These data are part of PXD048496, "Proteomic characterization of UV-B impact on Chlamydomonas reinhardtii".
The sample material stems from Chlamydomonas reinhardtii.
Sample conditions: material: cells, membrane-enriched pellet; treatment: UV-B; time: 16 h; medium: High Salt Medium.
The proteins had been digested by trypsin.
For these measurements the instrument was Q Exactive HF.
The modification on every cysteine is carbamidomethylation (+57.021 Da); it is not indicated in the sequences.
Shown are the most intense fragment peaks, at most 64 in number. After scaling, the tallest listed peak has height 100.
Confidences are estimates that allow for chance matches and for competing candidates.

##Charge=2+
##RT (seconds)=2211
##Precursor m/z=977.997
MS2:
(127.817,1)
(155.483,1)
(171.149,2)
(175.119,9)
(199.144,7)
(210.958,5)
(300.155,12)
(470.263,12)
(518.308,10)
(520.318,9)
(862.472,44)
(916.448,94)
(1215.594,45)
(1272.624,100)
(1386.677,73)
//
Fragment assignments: 171.15: a2 | 175.12: y1 | 199.14: b2 | 300.16: internal-VEA | 518.31: y4 | 916.45: y8 | 1215.59: y11 | 1272.62: y12 | 1386.68: y13
What it could be:
1. VVVEAANGPTTPEGDMVLR [90%]
PTMs: none
Elemental formula: C83H139N23O29S
Calculated mass: 1953.9830 Da
Cleavages seen: 7 of 18
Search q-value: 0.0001
Source protein: Glutamate dehydrogenase (CHLRE_05g232150v5, A0A2K3DS23)
Stretches of unproven order: V3-A6, P9-T11, P12-D15, M16-L18